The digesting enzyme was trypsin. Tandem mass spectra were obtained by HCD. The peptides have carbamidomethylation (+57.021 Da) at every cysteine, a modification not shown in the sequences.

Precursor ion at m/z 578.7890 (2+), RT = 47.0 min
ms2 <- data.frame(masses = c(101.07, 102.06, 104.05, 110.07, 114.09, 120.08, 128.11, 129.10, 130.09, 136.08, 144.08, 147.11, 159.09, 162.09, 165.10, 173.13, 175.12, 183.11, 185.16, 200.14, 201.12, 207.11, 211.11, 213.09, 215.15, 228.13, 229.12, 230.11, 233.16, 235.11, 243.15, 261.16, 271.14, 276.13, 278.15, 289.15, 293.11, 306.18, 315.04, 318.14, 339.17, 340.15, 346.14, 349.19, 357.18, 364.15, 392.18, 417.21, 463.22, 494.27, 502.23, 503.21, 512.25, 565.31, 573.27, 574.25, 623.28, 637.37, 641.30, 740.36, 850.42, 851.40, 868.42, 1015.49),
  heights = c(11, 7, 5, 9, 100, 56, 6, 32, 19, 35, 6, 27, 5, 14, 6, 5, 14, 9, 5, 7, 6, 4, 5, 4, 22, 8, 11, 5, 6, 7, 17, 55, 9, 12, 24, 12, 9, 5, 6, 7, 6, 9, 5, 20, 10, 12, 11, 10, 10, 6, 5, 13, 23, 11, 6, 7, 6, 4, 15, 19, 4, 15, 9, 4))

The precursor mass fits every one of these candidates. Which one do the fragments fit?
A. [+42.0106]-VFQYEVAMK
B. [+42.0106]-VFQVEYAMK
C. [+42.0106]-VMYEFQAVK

B. A count of matched b and y ions gives 8 for A, 10 for B and 2 for C.

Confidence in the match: 99%
Fragment annotation: 101.07 (immonium Q), 102.06 (immonium E), 104.05 (immonium M), 114.09 (a1), 120.08 (immonium F), 129.10 (y1-H2O), 130.09 (y1-NH3), 136.08 (immonium Y), 147.11 (y1), 200.14 (internal-QV-CO), 201.12 (internal-VE-CO), 207.11 (internal-YA-CO), 211.11 (internal-VE-H2O), 228.13 (internal-QV), 229.12 (internal-VE), 235.11 (internal-YA), 261.16 (a2), 271.14 (b2-H2O), 276.13 (internal-FQ), 278.15 (y2), 289.15 (b2), 293.11 (internal-EY), 339.17 (internal-QVE-H2O), 346.14 (internal-EYA-H2O), 349.19 (y3), 357.18 (internal-QVE), 364.15 (internal-EYA), 392.18 (internal-VEY), 417.21 (b3), 463.22 (internal-VEYA), 512.25 (y4), 623.28 (y5-H2O), 641.30 (y5), 740.36 (y6), 850.42 (y7-H2O), 851.40 (y7-NH3), 868.42 (y7), 1015.49 (y8)